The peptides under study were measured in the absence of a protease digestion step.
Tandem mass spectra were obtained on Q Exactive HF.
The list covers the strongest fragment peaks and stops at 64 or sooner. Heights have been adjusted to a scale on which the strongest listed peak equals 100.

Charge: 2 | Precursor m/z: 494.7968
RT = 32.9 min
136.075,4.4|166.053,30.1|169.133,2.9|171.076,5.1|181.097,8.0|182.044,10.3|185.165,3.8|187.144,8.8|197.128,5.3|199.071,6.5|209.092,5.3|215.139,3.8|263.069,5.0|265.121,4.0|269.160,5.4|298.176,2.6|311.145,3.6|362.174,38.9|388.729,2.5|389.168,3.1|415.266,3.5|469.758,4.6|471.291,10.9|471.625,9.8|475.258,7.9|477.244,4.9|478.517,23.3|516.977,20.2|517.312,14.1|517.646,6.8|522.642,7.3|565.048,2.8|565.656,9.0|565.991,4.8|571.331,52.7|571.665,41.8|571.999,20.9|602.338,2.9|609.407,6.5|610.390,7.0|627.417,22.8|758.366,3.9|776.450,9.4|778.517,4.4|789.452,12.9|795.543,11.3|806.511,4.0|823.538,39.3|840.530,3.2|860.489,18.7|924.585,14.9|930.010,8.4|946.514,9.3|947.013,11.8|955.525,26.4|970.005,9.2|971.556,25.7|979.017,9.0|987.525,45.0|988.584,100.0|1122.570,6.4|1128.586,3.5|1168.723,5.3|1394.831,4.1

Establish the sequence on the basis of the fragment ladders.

The precursor ion (m/z 494.7968, charge 2+) has a neutral mass of 987.579 Da.

From a start of water plus a proton (19.018), the y ions read from the C-terminal end:
y1 166.053: +147.035 = M(+15.99)
y2 265.121: +99.068 = V
y3 362.174: +97.053 = P
y4 475.258: +113.084 = L/I
y 789.452: +314.194 = a gap (could be K + W, in either order)
y 860.489: +71.037 = A
End of the y ladder to MH+: 128.10 = K

b series, N-terminal end first, starting from the mass of a proton (1.007):
b 415.266: +414.259 = a gap of unknown composition
b 627.417: +212.151 = a gap (could be L/I + V, in either order)
b 823.538: +196.121 = a gap (could be P + V, in either order)
The gap from the last b ion to the whole peptide (MH+, less water) is 147.04, which corresponds to M(+15.99)

From b 415.266, y 789.452 and the neutral mass: 215.12 = a gap (could be K + S, in either order)
From b 415.266, y 475.258 and the neutral mass: 99.07 = V

Sequence with mass gaps: KA<215.12>VLPVM[Oxidation]. I and L are not distinguished.

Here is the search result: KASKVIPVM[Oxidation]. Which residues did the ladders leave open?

- SK: calculated 215.127, observed 215.12
Total: 987.579 Da calculated, 987.579 Da from the precursor.

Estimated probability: 0.99
Annotated peaks:
y1: 166.053
y2: 265.121
b3-H2O: 269.160
y3-CH4SO: 298.176
y3: 362.174
b4: 415.266
y4: 475.258
b6-H2O: 609.407
b6-NH3: 610.390
b6: 627.417
y7: 789.452
a8: 795.543
b8-NH3: 806.511
b8: 823.538
y8: 860.489
p: 988.584